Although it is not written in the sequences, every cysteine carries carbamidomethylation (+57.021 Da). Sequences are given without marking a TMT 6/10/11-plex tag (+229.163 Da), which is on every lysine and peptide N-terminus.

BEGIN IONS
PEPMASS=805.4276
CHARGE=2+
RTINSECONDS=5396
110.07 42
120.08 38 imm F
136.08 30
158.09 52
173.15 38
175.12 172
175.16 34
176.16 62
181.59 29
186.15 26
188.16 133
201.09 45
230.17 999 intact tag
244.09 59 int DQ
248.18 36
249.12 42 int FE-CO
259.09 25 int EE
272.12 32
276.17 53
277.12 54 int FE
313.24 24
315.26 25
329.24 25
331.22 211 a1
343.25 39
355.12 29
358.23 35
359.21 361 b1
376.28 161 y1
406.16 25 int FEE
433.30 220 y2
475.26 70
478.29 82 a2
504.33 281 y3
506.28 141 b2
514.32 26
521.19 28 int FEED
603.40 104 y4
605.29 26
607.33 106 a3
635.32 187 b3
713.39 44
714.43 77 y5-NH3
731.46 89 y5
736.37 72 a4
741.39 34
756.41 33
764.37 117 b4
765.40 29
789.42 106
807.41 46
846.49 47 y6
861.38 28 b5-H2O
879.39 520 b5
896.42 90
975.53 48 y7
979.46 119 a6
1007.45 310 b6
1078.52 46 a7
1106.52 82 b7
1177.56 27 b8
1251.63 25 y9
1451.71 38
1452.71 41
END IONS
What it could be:
#1 EFEEDQVAGK	0.99
Theoretical neutral mass: 1608.8401 Da
Precursor mass error: +0.3 ppm
Intensity explained: 75%

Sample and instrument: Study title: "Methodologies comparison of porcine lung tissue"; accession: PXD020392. The sample comes from Sus scrofa domesticus. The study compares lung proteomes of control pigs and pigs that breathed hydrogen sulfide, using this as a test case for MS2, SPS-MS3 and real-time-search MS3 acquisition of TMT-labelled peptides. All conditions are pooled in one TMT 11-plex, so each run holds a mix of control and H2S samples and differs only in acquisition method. Experimental condition: material: lung tissue; tmt mix: control and hydrogen sulfide inhalation lung samples; fraction: fraction 4. The digesting enzyme was trypsin. How were the spectra acquired? On Orbitrap Fusion Lumos, using HCD.